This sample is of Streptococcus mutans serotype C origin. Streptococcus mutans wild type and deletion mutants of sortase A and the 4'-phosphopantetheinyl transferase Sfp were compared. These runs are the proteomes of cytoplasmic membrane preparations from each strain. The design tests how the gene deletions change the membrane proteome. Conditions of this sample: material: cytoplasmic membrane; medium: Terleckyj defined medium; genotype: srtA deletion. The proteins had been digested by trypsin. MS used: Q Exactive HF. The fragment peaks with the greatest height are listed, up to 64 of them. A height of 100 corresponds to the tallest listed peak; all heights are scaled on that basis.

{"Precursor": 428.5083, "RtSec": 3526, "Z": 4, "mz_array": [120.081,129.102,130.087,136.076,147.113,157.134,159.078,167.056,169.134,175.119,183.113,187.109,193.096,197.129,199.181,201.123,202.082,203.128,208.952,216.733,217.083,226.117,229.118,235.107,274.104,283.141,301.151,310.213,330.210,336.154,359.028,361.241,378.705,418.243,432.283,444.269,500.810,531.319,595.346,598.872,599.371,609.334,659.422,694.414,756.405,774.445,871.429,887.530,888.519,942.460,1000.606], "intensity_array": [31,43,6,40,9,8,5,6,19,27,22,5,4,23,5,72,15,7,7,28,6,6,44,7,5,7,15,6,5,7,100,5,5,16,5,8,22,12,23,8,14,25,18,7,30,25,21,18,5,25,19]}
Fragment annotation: 175.12 -> y1+ +R; 418.24 -> y3+ +KD; 531.32 -> y4+ +I; 659.42 -> y5+ +K; 330.21 -> y5++; 774.45 -> y6+ +D; 887.53 -> y7+ +L; 444.27 -> y7++; 1000.61 -> y8+ +L; 500.81 -> y8++; 598.87 -> y10++ +PV; 187.11 -> b2+ +VS; 301.15 -> b3+ +N; 283.14 -> b3-H2O+; 310.21 -> internal PVL
Possible sequences:
* VSNLTPVLLDKIKDR	near certain
Modified residues: none | Molecular formula: C76H135N21O23 | Cleavages seen: 10 of 14 | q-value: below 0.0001 | Source protein: Replication restart protein PriA (priA, A0AAX1JZV9) | Organism: Streptococcus mutans | Measured neutral mass: 1710.004 Da